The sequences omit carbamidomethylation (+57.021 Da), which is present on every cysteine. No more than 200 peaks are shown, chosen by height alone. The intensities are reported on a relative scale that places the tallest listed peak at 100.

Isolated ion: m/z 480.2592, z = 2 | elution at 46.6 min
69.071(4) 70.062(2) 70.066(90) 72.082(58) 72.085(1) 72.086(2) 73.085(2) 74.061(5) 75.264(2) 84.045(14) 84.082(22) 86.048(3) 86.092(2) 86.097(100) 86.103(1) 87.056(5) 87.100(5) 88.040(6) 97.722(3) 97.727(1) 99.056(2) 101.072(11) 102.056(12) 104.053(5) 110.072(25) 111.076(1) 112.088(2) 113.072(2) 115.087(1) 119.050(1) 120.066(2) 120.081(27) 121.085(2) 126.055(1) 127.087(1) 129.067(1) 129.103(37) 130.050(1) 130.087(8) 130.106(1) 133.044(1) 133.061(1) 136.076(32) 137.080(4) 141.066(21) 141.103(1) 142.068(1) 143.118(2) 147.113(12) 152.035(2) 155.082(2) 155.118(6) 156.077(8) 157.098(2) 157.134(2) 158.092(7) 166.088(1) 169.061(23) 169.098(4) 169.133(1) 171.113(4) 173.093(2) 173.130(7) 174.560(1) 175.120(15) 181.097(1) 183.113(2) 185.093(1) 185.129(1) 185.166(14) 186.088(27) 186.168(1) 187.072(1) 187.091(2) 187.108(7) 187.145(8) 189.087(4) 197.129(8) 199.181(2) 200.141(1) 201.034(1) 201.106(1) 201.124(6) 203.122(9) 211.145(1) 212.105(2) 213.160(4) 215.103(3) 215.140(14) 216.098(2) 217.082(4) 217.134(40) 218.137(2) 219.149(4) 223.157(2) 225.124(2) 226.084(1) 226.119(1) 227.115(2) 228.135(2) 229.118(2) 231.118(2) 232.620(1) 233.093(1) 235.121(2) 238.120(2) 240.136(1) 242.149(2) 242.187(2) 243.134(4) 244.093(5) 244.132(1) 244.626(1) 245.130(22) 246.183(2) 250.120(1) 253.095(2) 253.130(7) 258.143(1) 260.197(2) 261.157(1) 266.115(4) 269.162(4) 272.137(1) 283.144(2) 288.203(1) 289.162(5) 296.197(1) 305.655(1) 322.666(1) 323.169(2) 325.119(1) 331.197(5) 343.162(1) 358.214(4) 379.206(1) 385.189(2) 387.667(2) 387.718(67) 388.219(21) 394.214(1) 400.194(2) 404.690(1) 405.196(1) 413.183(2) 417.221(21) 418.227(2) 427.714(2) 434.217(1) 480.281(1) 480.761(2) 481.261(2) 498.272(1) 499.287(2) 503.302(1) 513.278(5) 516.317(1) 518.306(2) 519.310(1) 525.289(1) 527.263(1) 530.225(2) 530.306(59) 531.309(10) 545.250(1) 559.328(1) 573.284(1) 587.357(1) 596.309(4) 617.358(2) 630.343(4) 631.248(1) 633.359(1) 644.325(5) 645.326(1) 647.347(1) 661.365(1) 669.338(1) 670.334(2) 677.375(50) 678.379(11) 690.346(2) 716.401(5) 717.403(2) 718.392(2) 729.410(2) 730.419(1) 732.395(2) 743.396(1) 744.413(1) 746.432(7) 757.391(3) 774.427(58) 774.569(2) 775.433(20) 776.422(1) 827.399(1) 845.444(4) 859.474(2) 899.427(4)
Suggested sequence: ANPFLQNR
Reliability: 0.99
Modified residues: none; Intensity explained: 55%; Bonds covered: 6 of 7; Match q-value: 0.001; Protein: Vitellogenin (NEMVEDRAFT_v1g205229, A7S177); Termini: one end was not made by the enzyme; Order not fixed by the main ion series: A1-N2
Peaks accounted for: 86.097: imm L/I, 70.066: imm P, 387.718: y6^2, 530.306: y4, 774.427: y6, 677.375: y5, 217.134: int PF-CO, 120.081: imm F, 186.088: b2, 169.061: b2-NH3, 245.130: int PF, 417.221: y3, 388.219: y6^2 iso1, 775.433: y6 iso1, 175.120: y1, 84.045: imm Q-NH3, 101.072: imm Q, 678.379: y5 iso1, 531.309: y4 iso1, 158.092: a2, 289.162: y2, 87.056: imm N, 513.278: y4-NH3, 87.100: imm L/I iso1, 358.214: int PFL, 266.115: b3-NH3, 218.137: int PF-CO iso1, 121.085: imm F iso1, 400.194: y3-NH3, 418.227: y3 iso1, 242.149: int LQ, 413.183: b4-NH3, 112.088: imm R-NH3, 212.105: int NP, 187.091: b2 iso1, 283.144: b3, 379.206: y6-NH3^2, 272.137: y2-NH3, 525.289: b5-H2O

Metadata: The sample material stems from Nematostella vectensis. Sample details: material: whole polyps (3 females pooled); strain: North Carolina population; treatment: control (20 °C, normal conditions). The digestion used trypsin. These are HCD spectra acquired on Q Exactive.